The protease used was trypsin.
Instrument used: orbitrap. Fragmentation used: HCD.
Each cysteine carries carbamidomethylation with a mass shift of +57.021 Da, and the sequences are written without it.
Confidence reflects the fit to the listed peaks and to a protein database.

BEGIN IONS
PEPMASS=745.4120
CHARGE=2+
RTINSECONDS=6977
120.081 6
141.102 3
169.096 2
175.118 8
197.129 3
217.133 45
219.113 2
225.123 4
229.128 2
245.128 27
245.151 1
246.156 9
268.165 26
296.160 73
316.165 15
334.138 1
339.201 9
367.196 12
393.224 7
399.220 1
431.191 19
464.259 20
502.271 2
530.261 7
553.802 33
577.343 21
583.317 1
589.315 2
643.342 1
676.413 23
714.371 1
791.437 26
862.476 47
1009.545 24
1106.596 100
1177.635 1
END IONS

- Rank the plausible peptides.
    QLAAPFADVIAFAR 0.99

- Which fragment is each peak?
  1106.596 = y10, 296.160 = b3-NH3, 862.476 = y8, 217.133 = internal PF-CO, 553.802 = y10^2, 245.128 = internal PF, 791.437 = y7, 1009.545 = y9, 676.413 = y6, 577.343 = y5, 464.259 = y4, 431.191 = internal PFAD, 316.165 = internal APF, 367.196 = b4-NH3, 246.156 = y2, 175.118 = y1, 530.261 = internal PFADV, 393.224 = y3, 120.081 = imm(F), 225.123 = b2-NH3, 141.102 = internal AP-CO, 589.315 = y11^2, 219.113 = internal FA, 229.128 = y2-NH3, 169.096 = internal AP, 643.342 = internal PFADVI, 1177.635 = y11, 399.220 = internal ADVI, 334.138 = internal FAD

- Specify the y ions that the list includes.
  y1, y2, y3, y4, y5, y6, y7, y8, y9, y10 and y11.